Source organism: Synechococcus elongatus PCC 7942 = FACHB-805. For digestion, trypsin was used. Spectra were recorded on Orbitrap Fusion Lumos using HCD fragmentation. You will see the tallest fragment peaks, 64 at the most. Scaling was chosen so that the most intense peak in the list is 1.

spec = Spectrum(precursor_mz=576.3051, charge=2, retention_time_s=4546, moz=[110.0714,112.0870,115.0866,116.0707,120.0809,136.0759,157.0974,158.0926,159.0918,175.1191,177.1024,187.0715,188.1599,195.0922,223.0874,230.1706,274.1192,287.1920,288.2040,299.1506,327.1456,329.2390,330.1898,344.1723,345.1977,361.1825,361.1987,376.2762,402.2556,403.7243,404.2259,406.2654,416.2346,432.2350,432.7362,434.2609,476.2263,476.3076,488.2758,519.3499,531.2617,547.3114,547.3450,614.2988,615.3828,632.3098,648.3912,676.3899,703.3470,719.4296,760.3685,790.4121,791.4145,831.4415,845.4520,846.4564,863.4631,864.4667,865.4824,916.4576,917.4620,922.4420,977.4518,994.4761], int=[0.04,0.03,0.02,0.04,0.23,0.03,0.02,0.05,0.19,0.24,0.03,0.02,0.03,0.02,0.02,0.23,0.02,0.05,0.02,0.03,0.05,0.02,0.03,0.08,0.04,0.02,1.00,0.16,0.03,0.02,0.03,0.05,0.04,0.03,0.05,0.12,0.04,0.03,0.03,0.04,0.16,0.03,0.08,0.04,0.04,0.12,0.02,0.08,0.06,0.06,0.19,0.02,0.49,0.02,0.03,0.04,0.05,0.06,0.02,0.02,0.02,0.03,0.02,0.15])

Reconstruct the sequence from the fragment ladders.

The neutral mass of the precursor (m/z 576.3051, 2+) is 1150.596 Da.

Stepping through the y ions from the C-terminus, beginning from water plus a proton (19.018):
y1 175.1191: +156.1013 = R
y2 361.1987: +186.0796 = W
y3 476.2263: +115.0276 = D
From the last y ion to the whole peptide (MH+): 675.38 = an unassigned stretch

With a proton (1.007) as the starting point, the b ladder from the N-terminus reads:
b1 287.1920: +286.1847 = G with the terminal +229.16
b2 434.2609: +147.0689 = F
b3 547.3450: +113.0841 = L/I
b4 676.3899: +129.0449 = E
b5 791.4145: +115.0246 = D
Step from the final b ion to the whole peptide (MH+ - H2O): 342.18 = possibly R + W

The spectrum matches [TMT6plex]-GFIEDWR, whose calculated mass is 1150.597 Da. The mass differences alone cannot distinguish L from I.

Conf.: almost certain, 99%
Peak labels: 175.1191 y1 | 361.1987 y2 | 476.2263 y3 | 287.1920 b1 | 434.2609 b2 | 547.3450 b3 | 676.3899 b4 | 791.4145 b5 | 158.0926 y1-NH3 | 344.1723 y2-NH3 | 406.2654 a2 | 519.3499 a3 | 648.3912 a4 | 112.0870 immonium R-NH3 | 120.0809 immonium F | 159.0918 immonium W | 230.1706 whole tag